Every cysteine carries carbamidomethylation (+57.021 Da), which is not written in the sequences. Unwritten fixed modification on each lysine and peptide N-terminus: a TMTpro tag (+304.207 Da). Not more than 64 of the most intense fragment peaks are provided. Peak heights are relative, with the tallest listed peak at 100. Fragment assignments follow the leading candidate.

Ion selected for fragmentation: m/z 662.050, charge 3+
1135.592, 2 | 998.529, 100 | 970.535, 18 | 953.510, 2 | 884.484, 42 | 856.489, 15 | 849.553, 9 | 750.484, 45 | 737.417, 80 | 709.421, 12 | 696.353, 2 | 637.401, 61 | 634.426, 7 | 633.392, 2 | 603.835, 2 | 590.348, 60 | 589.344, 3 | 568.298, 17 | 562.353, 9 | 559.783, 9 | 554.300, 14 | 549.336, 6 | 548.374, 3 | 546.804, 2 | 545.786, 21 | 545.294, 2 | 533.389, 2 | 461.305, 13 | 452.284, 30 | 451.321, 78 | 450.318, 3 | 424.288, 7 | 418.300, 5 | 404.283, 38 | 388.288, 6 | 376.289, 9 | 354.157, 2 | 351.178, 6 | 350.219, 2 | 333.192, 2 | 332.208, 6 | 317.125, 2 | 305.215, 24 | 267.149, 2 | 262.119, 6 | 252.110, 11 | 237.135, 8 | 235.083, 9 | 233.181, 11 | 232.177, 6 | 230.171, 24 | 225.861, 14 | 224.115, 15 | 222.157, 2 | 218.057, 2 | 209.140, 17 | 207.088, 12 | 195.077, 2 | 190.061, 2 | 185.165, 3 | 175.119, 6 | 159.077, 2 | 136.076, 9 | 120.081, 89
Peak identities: 451.321 y1 +K | 637.401 y2 +W | 750.484 y3 +I | 849.553 y4 +V | 404.283 b1 +V | 461.305 b2 +G | 590.348 b3 +E | 737.417 b4 +F | 884.484 b5 +F | 998.529 b6 +N | 1135.592 b7 +H | 568.298 b7(2+) | 559.783 b7-NH3(2+) | 376.289 a1 | 562.353 a3 | 709.421 a4 | 856.489 a5 | 970.535 a6 | 209.140 int(HV-CO) | 224.115 int(NH-CO) | 237.135 int(HV) | 252.110 int(NH) | 262.119 int(FN) | 350.219 int(HVI) | 351.178 int(NHV) | 120.081 immonium F | 305.215 whole tag
Candidate: VGEFFNHVIWK [0.99]
Share of listed intensity explained: 77% | Bonds covered: 10 of 10 | Organism: Rattus norvegicus | Order taken from the database: none

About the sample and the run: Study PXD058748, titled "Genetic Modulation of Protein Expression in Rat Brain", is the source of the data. Material from Rattus norvegicus was analysed. Sample conditions: material: whole brain. Enzyme: trypsin. The spectra come from Orbitrap Fusion, and fragmentation was by HCD.